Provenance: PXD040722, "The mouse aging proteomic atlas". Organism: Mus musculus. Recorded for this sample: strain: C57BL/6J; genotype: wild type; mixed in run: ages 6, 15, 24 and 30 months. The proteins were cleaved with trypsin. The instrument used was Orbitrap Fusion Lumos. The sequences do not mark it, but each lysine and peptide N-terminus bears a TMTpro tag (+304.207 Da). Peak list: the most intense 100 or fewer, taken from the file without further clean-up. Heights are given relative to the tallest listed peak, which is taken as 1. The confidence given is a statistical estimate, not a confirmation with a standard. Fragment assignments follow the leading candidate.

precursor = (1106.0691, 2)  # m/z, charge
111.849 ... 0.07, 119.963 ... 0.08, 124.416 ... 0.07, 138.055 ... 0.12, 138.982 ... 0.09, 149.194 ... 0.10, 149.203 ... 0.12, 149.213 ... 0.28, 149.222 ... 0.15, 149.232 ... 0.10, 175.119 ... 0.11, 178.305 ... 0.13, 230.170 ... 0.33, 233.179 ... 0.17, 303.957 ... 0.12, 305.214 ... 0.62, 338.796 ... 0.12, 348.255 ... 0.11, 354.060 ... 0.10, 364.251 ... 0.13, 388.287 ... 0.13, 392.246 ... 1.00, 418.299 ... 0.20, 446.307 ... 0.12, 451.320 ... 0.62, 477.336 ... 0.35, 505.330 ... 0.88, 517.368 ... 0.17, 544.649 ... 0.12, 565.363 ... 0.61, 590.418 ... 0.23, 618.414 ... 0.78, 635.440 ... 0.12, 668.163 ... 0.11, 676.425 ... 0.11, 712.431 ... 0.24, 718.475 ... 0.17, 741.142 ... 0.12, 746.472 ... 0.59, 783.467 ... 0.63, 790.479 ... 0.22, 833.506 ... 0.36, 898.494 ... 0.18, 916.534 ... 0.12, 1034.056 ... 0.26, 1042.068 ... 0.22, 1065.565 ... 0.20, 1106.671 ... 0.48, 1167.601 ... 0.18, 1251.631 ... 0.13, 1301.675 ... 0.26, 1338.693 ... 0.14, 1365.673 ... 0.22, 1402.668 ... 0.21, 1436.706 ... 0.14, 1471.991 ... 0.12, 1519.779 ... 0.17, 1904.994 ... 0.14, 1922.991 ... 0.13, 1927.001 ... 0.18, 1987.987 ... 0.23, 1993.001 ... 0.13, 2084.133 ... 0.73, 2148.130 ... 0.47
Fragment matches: 451.320 y1, 565.363 y2, 712.431 y3, 783.467 y4, 898.494 y5, 392.246 b1, 505.330 b2, 618.414 b3, 746.472 b4, 833.506 b5, 1167.601 y8-CH4SO, 364.251 a1, 477.336 a2, 590.418 a3, 718.475 a4, 305.214 tag ion
ID: SILQSM[+15.9949]GM[+15.9949]EDAFNK
Assignment confidence: 99%
Modifications: oxidation on M6 and oxidation on M8 | Precursor mass error: +1.3 ppm | Matched intensity: 47% | Bond coverage: 10 of 13 | Protein match: Plasminogen activator inhibitor 2, macrophage (Serpinb2, P12388) | Position in protein: 322-335 | Species: Mus musculus | Observed mass: 2210.124 Da | Residues whose order the peaks leave open: M6-E9